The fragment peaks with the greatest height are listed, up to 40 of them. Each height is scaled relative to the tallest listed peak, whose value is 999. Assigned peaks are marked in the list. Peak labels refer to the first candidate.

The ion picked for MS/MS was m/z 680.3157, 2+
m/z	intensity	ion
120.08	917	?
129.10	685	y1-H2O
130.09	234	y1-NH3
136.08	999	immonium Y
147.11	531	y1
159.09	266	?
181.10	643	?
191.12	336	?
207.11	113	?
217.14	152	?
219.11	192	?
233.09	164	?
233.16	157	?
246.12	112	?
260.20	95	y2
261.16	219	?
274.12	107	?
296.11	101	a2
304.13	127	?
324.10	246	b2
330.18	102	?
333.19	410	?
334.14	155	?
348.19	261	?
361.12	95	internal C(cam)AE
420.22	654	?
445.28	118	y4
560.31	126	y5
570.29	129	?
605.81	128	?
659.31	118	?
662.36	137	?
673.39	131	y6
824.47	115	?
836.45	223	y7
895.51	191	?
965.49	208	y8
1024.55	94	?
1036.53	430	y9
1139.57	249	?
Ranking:
1) YC(cam)AEYIDNAIK	0.99
Modifications: carbamidomethylation on C2; Elemental formula: C60H90N14O20S; Calculated monoisotopic mass: 1358.6177 Da; Error: -0.6 ppm; Explained intensity: 40%; Protein match: Uncharacterized protein (Ferpe_0643, H9UB79); Order taken from the database: Y1-C2, N8-A9

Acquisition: The sample derives from Fervidobacterium pennivorans DSM 9078. Experimental condition: strain: DSM 9078; genome: CP003260. For digestion, trypsin was used. Analysis was carried out on Orbitrap Exploris 480.